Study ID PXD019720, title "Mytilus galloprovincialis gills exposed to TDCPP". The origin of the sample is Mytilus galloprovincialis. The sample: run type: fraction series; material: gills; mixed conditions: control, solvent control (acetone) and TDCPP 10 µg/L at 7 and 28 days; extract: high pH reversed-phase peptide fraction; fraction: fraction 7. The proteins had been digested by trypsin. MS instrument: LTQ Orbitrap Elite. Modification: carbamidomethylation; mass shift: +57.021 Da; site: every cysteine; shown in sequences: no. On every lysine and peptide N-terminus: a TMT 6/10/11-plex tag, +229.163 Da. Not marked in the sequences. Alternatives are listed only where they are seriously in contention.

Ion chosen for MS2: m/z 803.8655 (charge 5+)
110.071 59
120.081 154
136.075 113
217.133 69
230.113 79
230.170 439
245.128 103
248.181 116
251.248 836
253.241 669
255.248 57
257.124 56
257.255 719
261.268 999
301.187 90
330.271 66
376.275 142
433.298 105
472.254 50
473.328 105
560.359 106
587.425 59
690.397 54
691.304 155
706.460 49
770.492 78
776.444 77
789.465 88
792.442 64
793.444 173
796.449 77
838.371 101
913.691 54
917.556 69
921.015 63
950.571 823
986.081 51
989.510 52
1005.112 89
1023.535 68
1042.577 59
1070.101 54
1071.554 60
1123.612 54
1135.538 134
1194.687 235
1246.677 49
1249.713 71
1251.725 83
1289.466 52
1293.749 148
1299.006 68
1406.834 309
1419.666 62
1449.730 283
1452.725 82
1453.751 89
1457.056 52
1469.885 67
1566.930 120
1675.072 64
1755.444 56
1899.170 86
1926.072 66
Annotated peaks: 376.275 -> y1 | 433.298 -> y2 | 690.397 -> y4 | 789.465 -> y5 | 1406.834 -> y8 | 587.425 -> b1 | 950.571 -> b4 | 1194.687 -> b6 | 1293.749 -> b7 | 472.254 -> internal PFVQ | 120.081 -> imm(F) | 136.075 -> imm(Y) | 230.170 -> whole tag
Candidates, best first:
- KFTDPFVQQELTDFPKPYKVEQGK: 90%
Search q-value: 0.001
Measured neutral mass: 4014.291 Da